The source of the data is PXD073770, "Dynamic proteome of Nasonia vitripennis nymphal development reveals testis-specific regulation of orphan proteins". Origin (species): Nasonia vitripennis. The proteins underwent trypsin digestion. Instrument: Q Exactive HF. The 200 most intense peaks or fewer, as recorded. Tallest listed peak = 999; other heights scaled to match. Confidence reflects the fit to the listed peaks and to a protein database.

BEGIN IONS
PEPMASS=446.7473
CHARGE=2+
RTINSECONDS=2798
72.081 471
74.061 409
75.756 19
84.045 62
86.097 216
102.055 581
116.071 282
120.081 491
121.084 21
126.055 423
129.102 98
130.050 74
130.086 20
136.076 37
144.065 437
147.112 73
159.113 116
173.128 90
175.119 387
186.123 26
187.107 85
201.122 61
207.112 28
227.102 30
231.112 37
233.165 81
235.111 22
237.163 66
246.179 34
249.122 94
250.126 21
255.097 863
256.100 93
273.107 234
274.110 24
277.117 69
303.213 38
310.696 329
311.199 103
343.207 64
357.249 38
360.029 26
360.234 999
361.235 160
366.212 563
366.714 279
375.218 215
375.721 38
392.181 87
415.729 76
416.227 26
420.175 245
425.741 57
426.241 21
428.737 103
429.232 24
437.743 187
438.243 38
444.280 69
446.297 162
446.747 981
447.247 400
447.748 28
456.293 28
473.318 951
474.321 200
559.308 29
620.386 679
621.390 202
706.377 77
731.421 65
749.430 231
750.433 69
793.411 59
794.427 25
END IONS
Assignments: 175.119 (y1+); 303.213 (y2+); 360.234 (y3+); 473.318 (y4+); 237.163 (y4++); 620.386 (y5+); 310.696 (y5++); 749.430 (y6+); 375.218 (y6++); 144.065 (b1+); 273.107 (b2+); 420.175 (b3+); 343.207 (y3-NH3+); 456.293 (y4-NH3+); 731.421 (y6-H2O+); 366.212 (y6-H2O++); 255.097 (b2-H2O+); 116.071 (a1+); 392.181 (a3+); 437.743 (precursor-H2O++); 446.747 (precursor++); 186.123 (internal GK); 249.122 (internal EF-CO); 277.117 (internal EF); 74.061 (immonium T); 84.045 (immonium E-H2O); 86.097 (immonium L/I); 102.055 (immonium E); 120.081 (immonium F); 121.084 (immonium F isotope); 250.126 (internal EF-CO isotope); 256.100 (b2-H2O+ isotope); 274.110 (b2+ isotope); 311.199 (y5++ isotope); 361.235 (y3+ isotope); 366.714 (y6-H2O++ isotope); 375.721 (y6++ isotope); 438.243 (precursor-H2O++ isotope); 447.247 (precursor++ isotope); 447.748 (precursor++ 2nd isotope); 474.321 (y4+ isotope); 621.390 (y5+ isotope); 750.433 (y6+ isotope)
Best match: (+42.01)-TEFLGKR
Reliability: firm
Alternative assignments: none in contention
Modifications: acetylation on the N-terminus | Mass error: -1.5 ppm | Bond coverage: 6 of 6 | From protein: Fatty acid-binding protein, muscle (100120312, A0A7M7G8K8) | Neutral mass: 891.480 Da | Residues the ladder does not order: none